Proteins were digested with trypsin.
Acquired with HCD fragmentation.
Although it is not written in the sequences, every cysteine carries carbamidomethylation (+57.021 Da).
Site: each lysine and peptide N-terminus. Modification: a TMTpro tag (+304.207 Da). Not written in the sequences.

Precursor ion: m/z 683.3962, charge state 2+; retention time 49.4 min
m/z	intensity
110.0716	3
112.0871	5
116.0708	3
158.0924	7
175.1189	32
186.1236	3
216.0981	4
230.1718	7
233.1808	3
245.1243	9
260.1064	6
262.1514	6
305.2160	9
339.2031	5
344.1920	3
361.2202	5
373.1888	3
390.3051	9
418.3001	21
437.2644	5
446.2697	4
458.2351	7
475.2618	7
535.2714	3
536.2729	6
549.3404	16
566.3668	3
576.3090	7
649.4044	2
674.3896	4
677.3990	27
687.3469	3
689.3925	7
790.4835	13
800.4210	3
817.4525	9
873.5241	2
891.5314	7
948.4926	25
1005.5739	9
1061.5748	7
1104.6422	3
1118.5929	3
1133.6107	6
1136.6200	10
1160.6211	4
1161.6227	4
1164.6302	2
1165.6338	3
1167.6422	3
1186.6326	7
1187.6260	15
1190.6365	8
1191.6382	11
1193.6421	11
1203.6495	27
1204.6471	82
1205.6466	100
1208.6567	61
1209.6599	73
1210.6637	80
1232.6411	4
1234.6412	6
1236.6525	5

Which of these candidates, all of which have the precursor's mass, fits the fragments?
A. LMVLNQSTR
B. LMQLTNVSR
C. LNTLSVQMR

The peptide is LMQLTNVSR (B).

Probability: 0.99
Peak assignments:
y1 175.1189
b3 677.3990
y8 948.4926
b1 418.3001
b2 549.3404
b4 790.4835
a1 390.3051
b6 1005.5739
whole tag 305.2160
y7 817.4525
y2-NH3 245.1243
y1-NH3 158.0924
y6 689.3925
y4-NH3 458.2351
y4 475.2618
b5 891.5314
y5 576.3090
y2 262.1514
y3 361.2202
imm. R-NH3 112.0871
precursor-H2O^2 674.3896
int. MQL 373.1888
y7-NH3 800.4210
b7 1104.6422
y3-NH3 344.1920
b5-H2O 873.5241
a3 649.4044